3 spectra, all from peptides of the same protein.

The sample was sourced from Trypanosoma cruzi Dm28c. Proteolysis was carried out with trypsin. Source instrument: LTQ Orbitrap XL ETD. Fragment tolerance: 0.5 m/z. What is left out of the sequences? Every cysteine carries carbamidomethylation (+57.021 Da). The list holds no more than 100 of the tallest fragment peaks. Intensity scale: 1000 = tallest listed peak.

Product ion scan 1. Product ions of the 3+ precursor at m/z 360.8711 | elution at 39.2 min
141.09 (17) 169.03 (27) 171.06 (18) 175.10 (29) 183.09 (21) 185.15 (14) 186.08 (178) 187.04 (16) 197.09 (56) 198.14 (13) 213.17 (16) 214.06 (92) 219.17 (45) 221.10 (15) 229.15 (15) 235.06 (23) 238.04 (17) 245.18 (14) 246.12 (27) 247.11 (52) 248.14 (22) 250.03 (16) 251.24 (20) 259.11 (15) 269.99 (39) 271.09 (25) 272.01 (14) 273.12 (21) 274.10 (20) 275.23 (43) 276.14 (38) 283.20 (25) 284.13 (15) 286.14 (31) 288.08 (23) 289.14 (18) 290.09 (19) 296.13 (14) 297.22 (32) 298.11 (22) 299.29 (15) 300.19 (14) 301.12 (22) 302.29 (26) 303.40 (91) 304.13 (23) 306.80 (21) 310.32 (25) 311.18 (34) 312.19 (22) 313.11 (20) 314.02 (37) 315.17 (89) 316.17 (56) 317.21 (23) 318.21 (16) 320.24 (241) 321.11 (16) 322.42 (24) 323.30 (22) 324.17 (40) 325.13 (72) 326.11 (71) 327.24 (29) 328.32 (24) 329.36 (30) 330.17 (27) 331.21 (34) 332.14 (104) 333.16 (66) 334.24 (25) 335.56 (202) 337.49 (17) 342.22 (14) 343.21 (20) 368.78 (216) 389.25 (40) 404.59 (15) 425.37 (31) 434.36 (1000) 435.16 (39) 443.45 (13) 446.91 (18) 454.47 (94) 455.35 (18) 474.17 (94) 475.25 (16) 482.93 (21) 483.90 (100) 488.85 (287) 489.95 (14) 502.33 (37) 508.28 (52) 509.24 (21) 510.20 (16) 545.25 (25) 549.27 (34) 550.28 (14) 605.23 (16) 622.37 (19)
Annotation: [(175.10, "y1 +R"), (389.25, "y3 +IT"), (502.33, "y4 +L"), (320.24, "y5^2+ +H"), (368.78, "y6^2+ +P"), (434.36, "y7^2+ +M"), (483.90, "y8^2+ +V"), (214.06, "b2 +NV"), (186.08, "a2")]
Plausible peptides:
* NVMPHLITR - high

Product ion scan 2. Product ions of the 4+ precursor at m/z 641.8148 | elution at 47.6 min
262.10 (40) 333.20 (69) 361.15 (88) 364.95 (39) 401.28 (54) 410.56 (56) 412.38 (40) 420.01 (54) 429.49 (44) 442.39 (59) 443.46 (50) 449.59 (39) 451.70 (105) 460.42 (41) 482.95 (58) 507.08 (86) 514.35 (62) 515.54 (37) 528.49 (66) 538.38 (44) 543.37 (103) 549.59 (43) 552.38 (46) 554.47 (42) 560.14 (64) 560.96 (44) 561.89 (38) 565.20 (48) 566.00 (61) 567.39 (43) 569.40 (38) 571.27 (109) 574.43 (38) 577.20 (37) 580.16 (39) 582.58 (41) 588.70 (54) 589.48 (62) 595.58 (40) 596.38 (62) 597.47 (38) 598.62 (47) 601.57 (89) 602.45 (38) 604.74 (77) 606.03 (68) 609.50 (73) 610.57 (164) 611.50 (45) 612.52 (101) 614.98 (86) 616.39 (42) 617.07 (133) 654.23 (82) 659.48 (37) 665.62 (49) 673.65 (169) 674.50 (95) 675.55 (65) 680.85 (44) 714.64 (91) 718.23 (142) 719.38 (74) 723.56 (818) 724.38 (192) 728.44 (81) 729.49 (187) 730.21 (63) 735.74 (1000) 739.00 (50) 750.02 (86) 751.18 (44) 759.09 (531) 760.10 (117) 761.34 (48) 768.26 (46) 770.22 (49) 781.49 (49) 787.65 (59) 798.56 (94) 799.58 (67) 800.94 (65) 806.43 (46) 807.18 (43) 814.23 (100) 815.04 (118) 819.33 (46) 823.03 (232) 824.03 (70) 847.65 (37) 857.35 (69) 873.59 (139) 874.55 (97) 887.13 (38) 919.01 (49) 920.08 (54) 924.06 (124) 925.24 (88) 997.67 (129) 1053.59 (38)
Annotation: [(514.35, "y4"), (728.44, "y6 +VD"), (857.35, "y7 +E"), (723.56, "y12^2+"), (759.09, "y13^2+ +A"), (823.03, "y14^2+ +Q"), (873.59, "y15^2+ +T"), (924.06, "y16^2+ +T"), (997.67, "y17^2+ +F"), (735.74, "y19^3+ +PL"), (262.10, "b3 +M[+15.9949]GG"), (361.15, "b4 +V"), (571.27, "b6 +PL"), (718.23, "b7 +F"), (819.33, "b8 +T"), (750.02, "y13-18^2+"), (719.38, "b7 M+1")]
Plausible peptides:
* M[+15.9949]GGVPLFTTQAPSKEFEVDEHTK - high

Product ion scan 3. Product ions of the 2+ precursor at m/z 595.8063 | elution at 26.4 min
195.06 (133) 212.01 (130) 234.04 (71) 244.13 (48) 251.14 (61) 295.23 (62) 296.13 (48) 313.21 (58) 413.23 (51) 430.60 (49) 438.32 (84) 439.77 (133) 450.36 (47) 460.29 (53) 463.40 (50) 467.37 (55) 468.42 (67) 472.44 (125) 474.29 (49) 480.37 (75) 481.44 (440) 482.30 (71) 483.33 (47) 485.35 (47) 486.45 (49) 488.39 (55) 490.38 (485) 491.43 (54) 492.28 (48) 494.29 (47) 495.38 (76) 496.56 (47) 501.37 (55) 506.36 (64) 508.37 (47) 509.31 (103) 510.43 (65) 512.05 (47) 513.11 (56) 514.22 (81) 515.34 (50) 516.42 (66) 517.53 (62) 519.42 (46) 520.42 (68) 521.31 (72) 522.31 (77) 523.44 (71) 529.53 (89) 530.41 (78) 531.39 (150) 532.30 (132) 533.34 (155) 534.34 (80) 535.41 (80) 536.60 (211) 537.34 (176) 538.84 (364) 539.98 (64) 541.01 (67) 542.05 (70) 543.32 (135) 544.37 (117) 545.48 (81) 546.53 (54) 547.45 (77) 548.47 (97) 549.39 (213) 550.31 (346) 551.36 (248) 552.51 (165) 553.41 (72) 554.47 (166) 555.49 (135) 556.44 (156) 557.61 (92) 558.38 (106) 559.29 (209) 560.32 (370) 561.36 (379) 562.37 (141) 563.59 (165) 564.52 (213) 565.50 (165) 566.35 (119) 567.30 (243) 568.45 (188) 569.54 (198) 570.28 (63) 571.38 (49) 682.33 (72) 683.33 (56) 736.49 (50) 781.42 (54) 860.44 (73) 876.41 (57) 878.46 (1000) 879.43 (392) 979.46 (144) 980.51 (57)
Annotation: [(438.32, "y3 +YKK"), (567.30, "y4 +E"), (682.33, "y5 +D"), (781.42, "y6 +V"), (878.46, "y7 +P"), (439.77, "y7^2+"), (979.46, "y8 +T"), (490.38, "y8^2+"), (538.84, "y9^2+ +P"), (212.01, "b2 +NP"), (313.21, "b3 +T"), (509.31, "b5 +PV"), (549.39, "y4-18"), (550.31, "y4-17"), (860.44, "y7-18"), (195.06, "b2-17"), (295.23, "b3-18"), (879.43, "y7 M+1"), (980.51, "y8 M+1")]
Plausible peptides:
* NPTPVDEYKK - high

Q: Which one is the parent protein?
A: Flagellum attachment zone protein 3 (TCDM_03809, V5BSM8).

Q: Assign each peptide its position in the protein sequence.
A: MGGVPLFTTQAPSKEFEVDEHTK (184-206), NPTPVDEYKK (376-385), NVMPHLITR (599-607).

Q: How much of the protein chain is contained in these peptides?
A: They account for 42 of the protein's 798 residues (5%).